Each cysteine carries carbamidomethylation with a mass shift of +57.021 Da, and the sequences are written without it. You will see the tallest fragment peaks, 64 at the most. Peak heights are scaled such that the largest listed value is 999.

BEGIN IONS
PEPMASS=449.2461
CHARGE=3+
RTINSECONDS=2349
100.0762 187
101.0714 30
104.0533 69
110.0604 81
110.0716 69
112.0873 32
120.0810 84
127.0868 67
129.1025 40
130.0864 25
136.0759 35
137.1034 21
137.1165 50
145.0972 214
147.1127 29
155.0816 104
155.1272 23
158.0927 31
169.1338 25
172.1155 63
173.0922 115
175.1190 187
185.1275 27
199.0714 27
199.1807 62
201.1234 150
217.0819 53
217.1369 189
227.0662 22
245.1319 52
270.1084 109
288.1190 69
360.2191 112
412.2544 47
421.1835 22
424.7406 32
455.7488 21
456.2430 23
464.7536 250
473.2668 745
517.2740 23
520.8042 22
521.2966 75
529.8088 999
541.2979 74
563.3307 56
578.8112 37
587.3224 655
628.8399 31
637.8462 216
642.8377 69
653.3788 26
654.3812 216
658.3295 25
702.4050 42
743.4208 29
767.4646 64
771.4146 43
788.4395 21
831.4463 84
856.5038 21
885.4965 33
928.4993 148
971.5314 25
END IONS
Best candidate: ATDLPERFQLR, 99%
Mods: none
Chemical formula: C59H96N18O18
Calculated monoisotopic mass: 1344.7150 Da
Precursor mass error: +1.1 ppm
Source protein: Transcription elongation factor SPT6 (SUPT6H, Q7KZ85)
Location: 291-301
Taxon: Homo sapiens
Order taken from the database: F8-L10
Marked peaks: [(175.1190, "y1 +R"), (563.3307, "y4 +FQL"), (360.2191, "y5²⁺ +R"), (424.7406, "y6²⁺ +E"), (473.2668, "y7²⁺ +P"), (529.8088, "y8²⁺ +L"), (587.3224, "y9²⁺ +D"), (637.8462, "y10²⁺ +T"), (173.0922, "b2 +AT"), (288.1190, "b3 +D"), (158.0927, "y1-NH3"), (702.4050, "y5-NH3"), (831.4463, "y6-NH3"), (928.4993, "y7-NH3"), (464.7536, "y7-NH3²⁺"), (520.8042, "y8-H2O²⁺"), (521.2966, "y8-NH3²⁺"), (578.8112, "y9-NH3²⁺"), (628.8399, "y10-H2O²⁺"), (155.0816, "b2-H2O"), (270.1084, "b3-H2O"), (145.0972, "a2"), (199.0714, "int TD-H2O"), (217.0819, "int TD"), (658.3295, "int PERFQ"), (771.4146, "int PERFQL"), (101.0714, "Imm-Q"), (112.0873, "Imm-R-NH3"), (120.0810, "Imm-F")]

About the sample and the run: The biological source of the sample is Homo sapiens. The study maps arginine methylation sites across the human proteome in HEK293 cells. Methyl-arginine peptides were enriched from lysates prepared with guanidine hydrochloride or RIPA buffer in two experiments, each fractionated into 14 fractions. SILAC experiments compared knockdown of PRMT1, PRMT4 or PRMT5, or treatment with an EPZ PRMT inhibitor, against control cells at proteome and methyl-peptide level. Sample details: strain: HEK293; material: cells; extract: total proteome; method: SILAC labelling; fraction: 10. The proteins had been digested by trypsin. Fragmentation technique: HCD.